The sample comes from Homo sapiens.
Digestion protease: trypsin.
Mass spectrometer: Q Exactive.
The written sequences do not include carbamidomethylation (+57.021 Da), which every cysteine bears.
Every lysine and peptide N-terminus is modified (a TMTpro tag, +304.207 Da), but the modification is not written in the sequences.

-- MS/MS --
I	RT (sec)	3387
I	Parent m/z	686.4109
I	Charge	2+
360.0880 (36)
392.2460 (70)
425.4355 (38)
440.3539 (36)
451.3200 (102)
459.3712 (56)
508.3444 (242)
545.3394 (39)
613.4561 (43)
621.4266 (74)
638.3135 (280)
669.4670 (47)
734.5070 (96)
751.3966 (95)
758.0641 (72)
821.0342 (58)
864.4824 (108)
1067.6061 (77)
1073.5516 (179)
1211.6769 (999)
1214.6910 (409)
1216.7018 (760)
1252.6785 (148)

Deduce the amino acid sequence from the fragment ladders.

For the precursor at m/z 686.4109 in charge state 2+, the neutral mass is 1370.807 Da.

y series, C-terminal end first, starting from the mass of water plus a proton (19.018):
y1 451.3200: +432.3022 = K(+304.21)
y2 508.3444: +57.0244 = G
y3 621.4266: +113.0822 = L/I
y4 734.5070: +113.0804 = L/I
Last y ion to whole peptide (MH+): 637.31 = a gap (could be M(+15.99) + W, after taking off the terminal +304.21, in either order)

b ladder (N-terminus first), start = proton (1.007):
b1 392.2460: +391.2387 = S with the terminal +304.21
b3 638.3135: +246.0675 = a gap (could be D + M, in either order)
b4 751.3966: +113.0831 = L/I
b5 864.4824: +113.0858 = L/I
From the last b ion to the whole peptide (MH+, less water): 489.32 = a gap (could be G + K(+304.21), in either order)

That gives S{246.0675}LLGK; these steps do not settle the rest. Any L could be I.

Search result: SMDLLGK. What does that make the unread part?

The gap of 246.0675 is MD, calculated 246.067.
Peptide mass: 1370.809 Da (calculated).

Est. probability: 99%
Ions assigned: b1 (392.2460) | y1 (451.3200) | y2 (508.3444) | y3 (621.4266) | b3 (638.3135) | y4 (734.5070) | b4 (751.3966) | b5 (864.4824)